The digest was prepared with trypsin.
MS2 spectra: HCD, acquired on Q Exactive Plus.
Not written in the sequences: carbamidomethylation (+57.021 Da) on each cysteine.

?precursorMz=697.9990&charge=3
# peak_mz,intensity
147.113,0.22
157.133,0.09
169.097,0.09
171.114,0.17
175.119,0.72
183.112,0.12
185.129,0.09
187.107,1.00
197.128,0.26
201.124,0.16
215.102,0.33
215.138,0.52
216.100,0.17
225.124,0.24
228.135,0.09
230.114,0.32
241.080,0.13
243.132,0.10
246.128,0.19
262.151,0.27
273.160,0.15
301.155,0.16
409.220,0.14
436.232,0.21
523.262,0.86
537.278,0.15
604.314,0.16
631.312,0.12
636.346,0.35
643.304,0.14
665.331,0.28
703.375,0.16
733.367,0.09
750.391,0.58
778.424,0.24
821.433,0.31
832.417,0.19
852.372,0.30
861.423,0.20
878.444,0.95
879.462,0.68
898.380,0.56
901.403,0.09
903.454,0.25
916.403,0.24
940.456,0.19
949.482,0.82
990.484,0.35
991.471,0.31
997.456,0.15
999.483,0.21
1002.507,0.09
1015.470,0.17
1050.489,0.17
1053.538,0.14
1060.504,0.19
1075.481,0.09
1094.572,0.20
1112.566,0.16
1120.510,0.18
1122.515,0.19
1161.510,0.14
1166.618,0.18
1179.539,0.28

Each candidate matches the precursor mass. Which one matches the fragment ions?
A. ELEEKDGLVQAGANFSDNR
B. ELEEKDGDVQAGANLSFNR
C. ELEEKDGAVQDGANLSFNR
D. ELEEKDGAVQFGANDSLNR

Answer: B

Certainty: 90%
Ions assigned:
175.119	y1
436.232	y3
523.262	y4
636.346	y5
750.391	y6
821.433	y7
878.444	y8
949.482	y9
243.132	b2
916.403	b8
1015.470	b9
733.367	y6-NH3
861.423	y8-NH3
1060.504	y10-NH3
225.124	b2-H2O
898.380	b8-H2O
997.456	b9-H2O
215.138	a2
183.112	int(LS-H2O)
187.107	int(DV-CO)
201.124	int(LS)
215.102	int(DV)
228.135	int(VQ)